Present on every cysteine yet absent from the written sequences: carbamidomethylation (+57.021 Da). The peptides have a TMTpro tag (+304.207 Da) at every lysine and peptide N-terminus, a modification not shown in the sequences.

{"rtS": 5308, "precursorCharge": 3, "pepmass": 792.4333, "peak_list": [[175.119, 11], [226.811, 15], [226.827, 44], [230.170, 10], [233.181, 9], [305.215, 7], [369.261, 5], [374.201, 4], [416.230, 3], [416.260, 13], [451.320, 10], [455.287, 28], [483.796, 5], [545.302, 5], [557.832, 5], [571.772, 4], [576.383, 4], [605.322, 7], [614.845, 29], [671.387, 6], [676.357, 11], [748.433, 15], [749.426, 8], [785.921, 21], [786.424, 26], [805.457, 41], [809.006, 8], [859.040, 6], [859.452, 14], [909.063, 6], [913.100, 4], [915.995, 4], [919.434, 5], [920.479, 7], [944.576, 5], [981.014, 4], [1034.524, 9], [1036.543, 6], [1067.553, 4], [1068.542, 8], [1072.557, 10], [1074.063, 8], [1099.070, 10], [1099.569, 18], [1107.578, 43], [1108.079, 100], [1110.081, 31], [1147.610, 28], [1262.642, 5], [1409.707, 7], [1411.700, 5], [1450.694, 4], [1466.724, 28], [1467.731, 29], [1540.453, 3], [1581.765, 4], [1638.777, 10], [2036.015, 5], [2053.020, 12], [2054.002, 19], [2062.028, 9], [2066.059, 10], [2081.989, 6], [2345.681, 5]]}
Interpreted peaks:
* 175.12 = y1 +R
* 416.26 = y3 +QL
* 545.30 = y4 +E
* 805.46 = y6 +FL
* 920.48 = y7 +D
* 1034.52 = y8 +N
* 1147.61 = y9 +L
* 1262.64 = y10 +D
* 1409.71 = y11 +F
* 1466.72 = y12 +G
* 1581.77 = y13 +D
* 1638.78 = y14 +G
* 369.26 = b1++ +K
* 455.29 = b3++ +GD
* 483.80 = b4++ +G
* 614.85 = b6++ +FD
* 671.39 = b7++ +L
* 785.92 = b9++ +ND
* 859.45 = b10++ +F
* 916.00 = b11++ +L
* 786.42 = parent-H2O+++
* 305.22 = intact tag
* 1467.73 = y12 iso1
Best candidate: KGDGFDLNDFLEQLR
Match confidence: 99%
Other candidates: none found
Molecular formula: C94[13C]14H169N23[15N]4O32; Intensity explained: 40%; Bond coverage: 13 of 14; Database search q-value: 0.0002; Order not fixed by the main ion series: Q13-L14

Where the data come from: Digested with trypsin. Instrument used: Orbitrap Fusion Lumos.